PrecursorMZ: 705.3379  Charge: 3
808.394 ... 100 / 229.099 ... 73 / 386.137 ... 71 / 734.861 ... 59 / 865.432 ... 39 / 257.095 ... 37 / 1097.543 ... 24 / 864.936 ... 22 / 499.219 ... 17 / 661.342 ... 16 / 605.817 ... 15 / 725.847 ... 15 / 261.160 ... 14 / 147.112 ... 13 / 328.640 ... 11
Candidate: C(+39.99)LELFEELAEDKDTYKK
Est. probability: 40%
Competing matches: n/a
Annotation:
y1 147.11
a2 229.10
b2 257.10
y4-H2O 2+ 261.16
b3 386.14
b4 499.22
y10 2+ 605.82
y12 2+ 734.86
y13 2+ 808.39
y14 2+ 864.94
y14 2+ iso1 865.43
y9 1097.54

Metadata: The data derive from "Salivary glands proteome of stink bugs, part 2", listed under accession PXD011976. Organism of origin: Nezara viridula. The digest was prepared with trypsin. The mass spectrometer used for acquisition was Q Exactive Plus.